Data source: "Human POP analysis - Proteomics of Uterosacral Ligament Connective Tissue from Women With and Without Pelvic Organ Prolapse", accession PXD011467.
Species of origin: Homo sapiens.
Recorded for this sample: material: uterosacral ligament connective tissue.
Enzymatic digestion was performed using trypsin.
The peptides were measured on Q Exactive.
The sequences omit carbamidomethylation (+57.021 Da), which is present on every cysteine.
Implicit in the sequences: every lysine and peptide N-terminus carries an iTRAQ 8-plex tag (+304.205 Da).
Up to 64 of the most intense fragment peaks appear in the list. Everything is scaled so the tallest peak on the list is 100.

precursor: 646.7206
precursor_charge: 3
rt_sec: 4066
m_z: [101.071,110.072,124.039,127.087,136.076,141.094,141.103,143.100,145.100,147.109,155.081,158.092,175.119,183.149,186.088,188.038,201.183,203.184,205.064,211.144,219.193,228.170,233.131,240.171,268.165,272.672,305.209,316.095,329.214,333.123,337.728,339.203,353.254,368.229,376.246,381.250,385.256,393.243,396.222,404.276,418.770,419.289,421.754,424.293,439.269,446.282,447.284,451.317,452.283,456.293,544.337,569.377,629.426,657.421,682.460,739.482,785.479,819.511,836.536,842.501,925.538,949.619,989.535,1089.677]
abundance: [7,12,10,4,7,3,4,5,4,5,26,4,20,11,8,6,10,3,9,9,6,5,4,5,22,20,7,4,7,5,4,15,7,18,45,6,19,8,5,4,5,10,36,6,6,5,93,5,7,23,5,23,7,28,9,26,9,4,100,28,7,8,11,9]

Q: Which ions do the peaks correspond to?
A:
175.119,y1
385.256,y3
456.293,y4
569.377,y5
682.460,y6
739.482,y7
836.536,y8
418.770,y8++
949.619,y9
376.246,b1
447.284,b2
544.337,b3
657.421,b4
785.479,b5
842.501,b6
989.535,b7
158.092,y1-NH3
368.229,y3-NH3
439.269,y4-NH3
819.511,y8-NH3
1089.677,y11-CH4SO
925.538,b7-CH4SO
419.289,a2
629.426,a4
127.087,int. PG-CO
155.081,int. PG
183.149,int. PL-CO
186.088,int. QG
205.064,int. GM[Oxidation]
211.144,int. PL
268.165,int. LPG
333.123,int. QGM[Oxidation]
339.203,int. PLQ
381.250,int. LPGL
396.222,int. PLQG
452.283,int. PGLLA
101.071,imm. Q

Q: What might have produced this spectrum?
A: AAPLQGM[Oxidation]LPGLLAPLR
Match probability: 99%

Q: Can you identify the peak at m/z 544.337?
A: The peak at m/z 544.337 is the ion b3, which here means the first 3 residues (AAP), charge 1+.

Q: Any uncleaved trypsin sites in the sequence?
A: No missed sites.

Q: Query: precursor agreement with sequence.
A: Against the calculated m/z of 646.7219, the error is -2.0 ppm.